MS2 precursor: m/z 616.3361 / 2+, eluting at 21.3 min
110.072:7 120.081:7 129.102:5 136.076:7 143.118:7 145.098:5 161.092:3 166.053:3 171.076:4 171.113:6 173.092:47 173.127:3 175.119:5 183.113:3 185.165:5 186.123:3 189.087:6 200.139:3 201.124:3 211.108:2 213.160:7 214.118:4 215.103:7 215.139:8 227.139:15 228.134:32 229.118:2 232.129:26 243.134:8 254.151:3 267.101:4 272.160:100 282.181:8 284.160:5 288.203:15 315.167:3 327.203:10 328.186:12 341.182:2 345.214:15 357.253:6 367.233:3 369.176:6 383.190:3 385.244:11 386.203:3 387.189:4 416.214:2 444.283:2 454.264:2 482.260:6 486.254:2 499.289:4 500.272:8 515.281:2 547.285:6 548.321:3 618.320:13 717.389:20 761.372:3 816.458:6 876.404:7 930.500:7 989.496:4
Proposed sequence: TSLNVVAGSDLR
P(correct): 99%
Other candidates: nothing close
Chemical formula: C51H90N16O19
Precursor mass error: +0.7 ppm
Intensity explained: 18%
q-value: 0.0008
Observed mass: 1230.658 Da
Residues the ladder does not order: T1-S2, G8-D10
Peaks accounted for:
m/z 161.09: a2
m/z 171.08: b2-18
m/z 175.12: y1
m/z 189.09: b2
m/z 284.16: b3-18
m/z 288.20: y2
m/z 386.20: y3-17
m/z 416.21: b4
m/z 515.28: b5
m/z 547.29: y5
m/z 618.32: y6
m/z 717.39: y7
m/z 816.46: y8
m/z 930.50: y9

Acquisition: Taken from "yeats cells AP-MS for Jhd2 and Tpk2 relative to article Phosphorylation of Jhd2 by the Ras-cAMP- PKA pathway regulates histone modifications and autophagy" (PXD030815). The sample analysed here came from Saccharomyces cerevisiae. Experimental condition: material: affinity-purified protein complexes from cell lysate; medium: YPD rich medium; time: grown to OD600 1.0; extract: anti-FLAG or IgG bead affinity purification, on-bead trypsin digest. The proteins had been digested by trypsin. Mass spectrometer Q Exactive HF, fragmentation HCD.